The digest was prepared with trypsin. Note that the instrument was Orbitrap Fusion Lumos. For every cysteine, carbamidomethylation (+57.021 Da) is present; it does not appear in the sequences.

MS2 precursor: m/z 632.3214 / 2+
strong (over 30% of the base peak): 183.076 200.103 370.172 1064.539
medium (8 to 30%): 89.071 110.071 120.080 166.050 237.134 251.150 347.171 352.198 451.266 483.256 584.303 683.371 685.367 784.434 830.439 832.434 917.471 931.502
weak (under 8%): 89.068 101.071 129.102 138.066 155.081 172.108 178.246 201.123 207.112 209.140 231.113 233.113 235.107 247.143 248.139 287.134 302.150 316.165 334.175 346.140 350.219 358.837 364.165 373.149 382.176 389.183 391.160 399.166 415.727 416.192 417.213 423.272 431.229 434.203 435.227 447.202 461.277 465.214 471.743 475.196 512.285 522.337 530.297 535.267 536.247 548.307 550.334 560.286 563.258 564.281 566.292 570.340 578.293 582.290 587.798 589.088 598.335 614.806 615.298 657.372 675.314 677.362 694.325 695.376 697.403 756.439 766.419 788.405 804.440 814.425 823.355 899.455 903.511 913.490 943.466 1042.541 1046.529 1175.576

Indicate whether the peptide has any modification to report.
The answer is no.

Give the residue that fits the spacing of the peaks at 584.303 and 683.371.
Observed 99.068, residue mass 99.068, matched to valine (V).

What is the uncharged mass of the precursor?
The neutral mass is 1262.628 Da, from (m/z − 1.00728) × 2.

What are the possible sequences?
1. AQFSFVTLHVD (confidence 0.99)

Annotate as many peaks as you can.
immonium Q (101.071), immonium H (110.071), immonium F (120.080), a2 (172.108), b2-17 (183.076), b2 (200.103), int VT (201.123), int FS-28 (207.112), int HV-28 (209.140), y2 (233.113), int FS (235.107), int HV (237.134), int FV (247.143), int LH (251.150), int SFV-18 (316.165), int SFV (334.175), b3 (347.171), int LHV (350.219), int TLH (352.198), int FSF-18 (364.165), y3 (370.172), int FSF (382.176), y7(2+) (415.727), b4-18 (416.192), b4 (434.203), int SFVT (435.227), int VTLH (451.266), int FVTL (461.277), y4 (483.256), b5-18 (563.258), y5-18 (566.292), y5 (584.303), y10-18(2+) (587.798), y6 (683.371), y7 (830.439), y8-18 (899.455), y8 (917.471), y9-18 (1046.529), y9 (1064.539), y10-17 (1175.576)

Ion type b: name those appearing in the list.
b2, b3 and b4.

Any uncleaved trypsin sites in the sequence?
Zero missed sites.

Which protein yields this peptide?
Hemin-binding protein (CTM58_06610, A0A2M8TV65), residues 442 to 452 (not unique: other genes encoding it, 13).

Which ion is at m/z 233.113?
The peak at m/z 233.113 comes from y2, that is, the last 2 residues (VD), charge 1+.